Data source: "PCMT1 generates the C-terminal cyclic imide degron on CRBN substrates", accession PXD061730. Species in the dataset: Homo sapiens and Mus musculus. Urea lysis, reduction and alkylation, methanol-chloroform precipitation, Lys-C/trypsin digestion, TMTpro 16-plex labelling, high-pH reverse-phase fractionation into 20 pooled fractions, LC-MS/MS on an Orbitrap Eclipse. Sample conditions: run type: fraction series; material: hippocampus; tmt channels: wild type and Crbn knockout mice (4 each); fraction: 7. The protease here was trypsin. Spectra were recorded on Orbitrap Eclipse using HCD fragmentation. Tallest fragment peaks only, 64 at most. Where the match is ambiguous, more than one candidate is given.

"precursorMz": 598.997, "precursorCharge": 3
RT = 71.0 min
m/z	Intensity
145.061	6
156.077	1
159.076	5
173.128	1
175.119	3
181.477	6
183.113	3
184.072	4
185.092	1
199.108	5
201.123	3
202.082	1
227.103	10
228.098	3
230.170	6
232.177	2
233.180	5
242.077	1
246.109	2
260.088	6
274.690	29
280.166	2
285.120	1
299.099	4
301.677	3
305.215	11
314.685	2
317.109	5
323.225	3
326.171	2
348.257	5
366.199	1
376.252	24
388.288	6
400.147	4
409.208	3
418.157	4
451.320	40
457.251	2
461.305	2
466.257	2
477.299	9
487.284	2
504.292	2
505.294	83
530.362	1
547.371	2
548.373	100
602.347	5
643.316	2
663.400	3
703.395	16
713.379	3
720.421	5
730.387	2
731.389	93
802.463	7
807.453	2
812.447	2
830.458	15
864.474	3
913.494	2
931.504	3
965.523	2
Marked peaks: [(145.061, "internal GS"), (159.076, "internal TG"), (173.128, "internal VT-CO"), (183.113, "internal VT-H2O"), (184.072, "internal GSG-H2O"), (199.108, "internal EP-CO"), (201.123, "internal VT"), (202.082, "internal GSG"), (227.103, "internal EP"), (228.098, "internal TGS-H2O"), (242.077, "internal SGD-H2O"), (246.109, "internal TGS"), (260.088, "internal SGD"), (274.690, "y2^2+"), (305.215, "intact tag"), (317.109, "internal GSGD"), (326.171, "internal PEV"), (348.257, "a1"), (376.252, "b1"), (451.320, "y1"), (477.299, "a2"), (487.284, "b2-H2O"), (505.294, "b2"), (530.362, "y2-H2O"), (548.373, "y2"), (602.347, "b3"), (663.400, "y3"), (703.395, "y4-NH3"), (713.379, "b4-H2O"), (720.421, "y4"), (731.389, "b4"), (802.463, "a5"), (807.453, "y5"), (812.447, "b5-H2O"), (830.458, "b5"), (864.474, "y6"), (913.494, "b6-H2O"), (931.504, "b6"), (965.523, "y7")]
Suggested sequence: [TMTpro]-AEPEVTGSGDPK[TMTpro]
Confidence in the match: firm
Formula: C65[13C]14H129N15[15N]4O27
Monoisotopic mass: 1793.9656 Da
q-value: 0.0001
Protein match: SH2 domain-containing adapter protein D (Shd, O88834)
Species: Mus musculus